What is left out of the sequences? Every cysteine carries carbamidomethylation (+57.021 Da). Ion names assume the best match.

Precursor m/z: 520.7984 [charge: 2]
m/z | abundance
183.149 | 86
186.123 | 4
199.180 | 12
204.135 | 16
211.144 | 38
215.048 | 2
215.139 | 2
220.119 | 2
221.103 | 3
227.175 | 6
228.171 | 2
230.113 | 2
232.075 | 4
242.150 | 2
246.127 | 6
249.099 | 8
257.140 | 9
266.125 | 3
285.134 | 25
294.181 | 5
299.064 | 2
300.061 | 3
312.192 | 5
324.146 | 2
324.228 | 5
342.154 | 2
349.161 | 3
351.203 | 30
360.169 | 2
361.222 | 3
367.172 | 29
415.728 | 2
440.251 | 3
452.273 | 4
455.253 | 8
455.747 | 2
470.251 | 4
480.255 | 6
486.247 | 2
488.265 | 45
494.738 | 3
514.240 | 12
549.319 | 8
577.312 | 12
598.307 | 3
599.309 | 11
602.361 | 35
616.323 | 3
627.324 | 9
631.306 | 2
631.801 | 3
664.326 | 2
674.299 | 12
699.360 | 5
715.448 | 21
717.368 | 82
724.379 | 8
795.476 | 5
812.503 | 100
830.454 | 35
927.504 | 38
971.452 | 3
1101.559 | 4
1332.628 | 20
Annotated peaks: 204.135 -> y2; 351.203 -> y3; 488.265 -> y4; 616.323 -> y5; 717.368 -> y6; 830.454 -> y7; 415.728 -> y7^2; 927.504 -> y8; 211.144 -> b2; 324.228 -> b3; 186.123 -> y2-H2O; 470.251 -> y4-H2O; 699.360 -> y6-H2O; 455.253 -> y8-H2O^2; 455.747 -> y8-NH3^2; 183.149 -> a2; 215.139 -> IT internal; 230.113 -> TQ internal; 257.140 -> HF-CO internal; 266.125 -> QH internal; 285.134 -> HF internal; 294.181 -> PIT-H2O internal; 312.192 -> PIT internal; 342.154 -> HFG internal; 349.161 -> TQH-H2O internal; 367.172 -> TQH internal; 440.251 -> PITQ internal; 480.255 -> ITQH internal; 514.240 -> TQHF internal; 577.312 -> PITQH internal; 724.379 -> PITQHF internal
Proposed sequence: LPITQHFGK (firm, 99%)
Formula: C49H77N13O12 | Precursor error: +0.8 ppm | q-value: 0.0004 | Protein match: DENN domain-containing protein 1C (DENND1C, Q8IV53) | Organism: Homo sapiens | Precursor neutral mass: 1039.582 Da | Residues the ladder does not order: G8-K9

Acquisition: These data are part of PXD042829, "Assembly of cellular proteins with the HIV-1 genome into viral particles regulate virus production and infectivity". Sample from Homo sapiens. The sample: strain: SupT1; material: Flag immunoprecipitate from cell lysate. The protease here was trypsin. Instrument | Q Exactive. Charge deconvolution was applied to those fragments whose charge was readable.